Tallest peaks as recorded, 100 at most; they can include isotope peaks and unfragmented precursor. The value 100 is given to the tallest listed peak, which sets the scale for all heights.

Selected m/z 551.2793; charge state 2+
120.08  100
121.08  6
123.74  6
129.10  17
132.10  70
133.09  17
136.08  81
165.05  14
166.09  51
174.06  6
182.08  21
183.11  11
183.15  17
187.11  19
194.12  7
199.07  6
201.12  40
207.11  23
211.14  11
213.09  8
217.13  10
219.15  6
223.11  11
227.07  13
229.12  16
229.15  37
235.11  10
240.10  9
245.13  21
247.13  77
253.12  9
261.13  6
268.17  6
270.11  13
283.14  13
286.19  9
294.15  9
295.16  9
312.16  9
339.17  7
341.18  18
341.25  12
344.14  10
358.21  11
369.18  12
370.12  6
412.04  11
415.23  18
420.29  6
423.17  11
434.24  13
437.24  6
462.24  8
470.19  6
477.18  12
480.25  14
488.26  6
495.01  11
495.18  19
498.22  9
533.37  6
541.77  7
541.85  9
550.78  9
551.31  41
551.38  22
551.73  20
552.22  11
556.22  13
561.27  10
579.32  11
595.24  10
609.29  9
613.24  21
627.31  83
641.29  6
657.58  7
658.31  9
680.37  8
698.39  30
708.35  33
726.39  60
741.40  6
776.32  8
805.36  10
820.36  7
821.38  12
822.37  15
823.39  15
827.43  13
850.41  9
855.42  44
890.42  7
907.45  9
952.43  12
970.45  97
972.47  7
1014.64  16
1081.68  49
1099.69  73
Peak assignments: [(970.45, "b9"), (627.31, "b6"), (247.13, "y2"), (132.10, "y1"), (726.39, "b7"), (855.42, "b8"), (698.39, "a7"), (245.13, "b2"), (415.23, "b4"), (229.12, "y2-18"), (480.25, "internal PIGPD"), (270.11, "internal GPD"), (827.43, "a8"), (556.22, "internal PDVED"), (369.18, "internal GPDV"), (358.21, "b3"), (579.32, "internal PIGPDV"), (217.13, "a2"), (344.14, "internal DVE"), (312.16, "internal PDV"), (268.17, "internal PIG")]
Potential peptides:
* FPIGPDVEDL: 98%
Precursor error: +4.6 ppm
Intensity explained: 34%
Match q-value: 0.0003
Protein: Deubiquitinating protein VCPIP1 (VCPIP1, Q96JH7)
Protein positions: 969-978
Organism: Homo sapiens
Measured neutral mass: 1100.544 Da
Order not shown by the fragments: F1-P2, P5-D6

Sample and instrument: The sample under study is from Homo sapiens. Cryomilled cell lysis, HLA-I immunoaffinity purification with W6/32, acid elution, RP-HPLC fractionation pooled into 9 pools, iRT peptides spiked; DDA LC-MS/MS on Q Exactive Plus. Conditions of this sample: strain: C1R.B*35:01; material: B-lymphoblastoid cells; genotype: transfected with HLA-B*35:01; treatment: uninfected; extract: HLA class I peptides immunopurified with W6/32 antibody; fraction: pool 8. Measurement was carried out with no protease digestion.